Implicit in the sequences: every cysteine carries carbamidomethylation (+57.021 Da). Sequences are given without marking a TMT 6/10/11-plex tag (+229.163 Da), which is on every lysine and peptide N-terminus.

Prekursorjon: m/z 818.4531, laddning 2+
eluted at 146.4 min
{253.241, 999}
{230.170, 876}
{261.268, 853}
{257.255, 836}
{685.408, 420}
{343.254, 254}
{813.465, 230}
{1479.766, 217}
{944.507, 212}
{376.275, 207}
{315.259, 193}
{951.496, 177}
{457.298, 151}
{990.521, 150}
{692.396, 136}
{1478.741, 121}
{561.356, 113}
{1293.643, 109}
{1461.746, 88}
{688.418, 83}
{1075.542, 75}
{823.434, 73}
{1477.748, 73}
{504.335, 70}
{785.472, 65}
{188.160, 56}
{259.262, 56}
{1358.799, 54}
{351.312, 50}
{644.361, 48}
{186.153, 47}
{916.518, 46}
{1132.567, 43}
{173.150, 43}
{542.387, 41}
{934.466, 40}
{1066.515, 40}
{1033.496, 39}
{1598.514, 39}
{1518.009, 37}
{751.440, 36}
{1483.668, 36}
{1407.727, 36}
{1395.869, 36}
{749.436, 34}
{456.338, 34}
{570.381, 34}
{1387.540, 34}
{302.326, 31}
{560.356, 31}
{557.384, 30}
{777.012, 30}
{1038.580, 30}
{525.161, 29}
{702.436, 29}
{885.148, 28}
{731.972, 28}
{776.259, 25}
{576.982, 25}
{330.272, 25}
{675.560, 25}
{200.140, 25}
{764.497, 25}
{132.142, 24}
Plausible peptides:
#1 LNLDQMMGQK | firm, 99%
Monoisotopic mass: 1634.8890 Da | Precursor mass error: +1.6 ppm | Cleavages seen: 9 of 9 | Protein's organism: Mytilus galloprovincialis | Precursor neutral mass: 1634.892 Da
Assignments: 230.17 = intact tag; 685.41 = b4; 343.25 = b1; 813.47 = b5; 944.51 = b6; 376.28 = y1; 315.26 = a1; 951.50 = y6; 457.30 = b2; 692.40 = y4; 561.36 = y3; 1293.64 = y9; 1075.54 = b7; 823.43 = y5; 504.34 = y2; 785.47 = a5; 1132.57 = b8; 542.39 = a3; 934.47 = y6-NH3; 1066.52 = y7; 570.38 = b3

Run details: The sample originates from Mytilus galloprovincialis. The sample: run type: fraction series; material: gills; mixed conditions: control, solvent control (acetone) and TDCPP 10 µg/L at 7 and 28 days; extract: high pH reversed-phase peptide fraction; fraction: fraction 7. The sample was digested using trypsin. Spectra were acquired on LTQ Orbitrap Elite.